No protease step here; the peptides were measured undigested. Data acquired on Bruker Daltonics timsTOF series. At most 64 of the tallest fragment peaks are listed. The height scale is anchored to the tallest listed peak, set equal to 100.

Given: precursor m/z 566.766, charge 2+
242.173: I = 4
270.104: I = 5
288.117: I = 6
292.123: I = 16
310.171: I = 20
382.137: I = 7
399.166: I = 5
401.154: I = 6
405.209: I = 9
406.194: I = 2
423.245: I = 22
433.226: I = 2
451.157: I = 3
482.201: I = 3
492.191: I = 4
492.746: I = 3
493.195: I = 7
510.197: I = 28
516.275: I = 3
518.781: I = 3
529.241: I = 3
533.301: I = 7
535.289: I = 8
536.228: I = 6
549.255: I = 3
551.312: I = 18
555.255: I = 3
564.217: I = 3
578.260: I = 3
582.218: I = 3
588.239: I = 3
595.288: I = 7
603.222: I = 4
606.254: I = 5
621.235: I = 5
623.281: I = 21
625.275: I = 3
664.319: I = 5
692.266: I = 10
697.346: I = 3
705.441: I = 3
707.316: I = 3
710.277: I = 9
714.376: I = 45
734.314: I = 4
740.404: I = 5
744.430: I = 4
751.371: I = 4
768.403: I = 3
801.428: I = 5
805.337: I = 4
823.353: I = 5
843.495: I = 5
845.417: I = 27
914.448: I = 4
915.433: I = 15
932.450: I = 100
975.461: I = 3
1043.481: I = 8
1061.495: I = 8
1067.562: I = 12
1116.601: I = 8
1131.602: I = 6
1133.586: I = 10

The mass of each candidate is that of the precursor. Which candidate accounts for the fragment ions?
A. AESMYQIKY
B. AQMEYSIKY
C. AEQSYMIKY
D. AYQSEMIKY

A

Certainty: 99%
Identified fragments:
y2+	310.171
y4+	551.312
y5+	714.376
y6+	845.417
y7+	932.450
y8+	1061.495
b3+	288.117
b5+	582.218
b6+	710.277
b7+	823.353
y4-H2O+	533.301
y5-NH3+	697.346
y7-H2O+	914.448
y7-NH3+	915.433
y8-H2O+	1043.481
b3-H2O+	270.104
b4-H2O+	401.154
b5-H2O+	564.217
b6-H2O+	692.266
b7-H2O+	805.337
YQ internal	292.123
SMY internal	382.137
YQI internal	405.209
SMYQ internal	510.197